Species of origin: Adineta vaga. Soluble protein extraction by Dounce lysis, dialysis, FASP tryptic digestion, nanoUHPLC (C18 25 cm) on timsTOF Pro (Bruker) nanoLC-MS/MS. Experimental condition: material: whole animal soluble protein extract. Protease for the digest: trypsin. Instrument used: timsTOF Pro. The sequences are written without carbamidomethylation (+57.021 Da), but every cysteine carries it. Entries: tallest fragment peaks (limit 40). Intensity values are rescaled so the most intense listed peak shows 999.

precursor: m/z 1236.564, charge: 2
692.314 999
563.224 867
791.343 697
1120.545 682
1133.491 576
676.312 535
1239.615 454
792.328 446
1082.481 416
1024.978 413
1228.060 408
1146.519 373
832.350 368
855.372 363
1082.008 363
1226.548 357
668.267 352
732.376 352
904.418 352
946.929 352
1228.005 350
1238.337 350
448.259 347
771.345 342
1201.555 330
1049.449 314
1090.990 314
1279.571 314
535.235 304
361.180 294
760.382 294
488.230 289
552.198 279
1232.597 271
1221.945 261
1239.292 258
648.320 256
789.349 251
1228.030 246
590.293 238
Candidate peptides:
  YFDHIDINDLLEEYCQQTR (0.90)
Modified residues: only the fixed ones | Formula: C108H158N28O37S | Bond coverage: 8 of 18 | Precursor neutral mass: 2471.113 Da
Fragment ions: 692.314 y5 | 855.372 y6 | 1226.548 y9 | 563.224 b4 | 676.312 b5 | 791.343 b6 | 904.418 b7 | 1133.491 b9 | 946.929 y15-NH3²⁺ | 1146.519 y18-NH3²⁺ | 1228.060 prec-NH3²⁺